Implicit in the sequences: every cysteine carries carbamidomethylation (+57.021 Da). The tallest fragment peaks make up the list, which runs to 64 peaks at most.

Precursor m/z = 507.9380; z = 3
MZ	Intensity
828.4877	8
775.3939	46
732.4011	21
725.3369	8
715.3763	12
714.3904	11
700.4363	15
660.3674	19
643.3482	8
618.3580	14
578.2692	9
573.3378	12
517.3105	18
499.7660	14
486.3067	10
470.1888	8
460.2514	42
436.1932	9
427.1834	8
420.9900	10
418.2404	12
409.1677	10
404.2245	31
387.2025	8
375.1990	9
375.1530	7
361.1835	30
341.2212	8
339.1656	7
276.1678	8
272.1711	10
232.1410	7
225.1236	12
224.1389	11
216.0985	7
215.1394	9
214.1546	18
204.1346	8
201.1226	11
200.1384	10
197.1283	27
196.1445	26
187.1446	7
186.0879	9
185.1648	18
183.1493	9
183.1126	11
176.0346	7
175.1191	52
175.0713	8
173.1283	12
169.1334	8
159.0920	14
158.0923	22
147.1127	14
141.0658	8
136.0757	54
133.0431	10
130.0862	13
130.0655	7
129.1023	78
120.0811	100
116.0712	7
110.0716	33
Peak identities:
- immonium F, 120.0811
- y1-NH3+, 158.0923
- y1+, 175.1191
- b2-NH3+, 183.1126
- b2+, 200.1384
- y2+, 276.1678
- y3-NH3+, 387.2025
- y3+, 404.2245
- y4+, 517.3105
- y5+, 618.3580
- b6+, 643.3482
- y6-H2O+, 714.3904
- y6-NH3+, 715.3763
- y6+, 732.4011
Plausible peptides:
1. AKLENSFNTLQTR (99%)
Chemical formula: C65H108N20O22
Monoisotopic mass: 1520.7947 Da
Share of listed intensity explained: 30%
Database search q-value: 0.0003
Protein match: F-actin cross-linking protein (RRG08_054360, A0AAE1B499)
Protein positions: 384-396
Species: Elysia crispata
Measured neutral mass: 1520.792 Da
Stretches of unproven order: A1-K2, L3-S6

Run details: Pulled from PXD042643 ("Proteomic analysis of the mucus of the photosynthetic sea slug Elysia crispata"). Sample: Elysia crispata. Experimental condition: material: mucus; time: adult. Digestion of the proteins employed trypsin. Instrument: Q Exactive; fragmentation: HCD.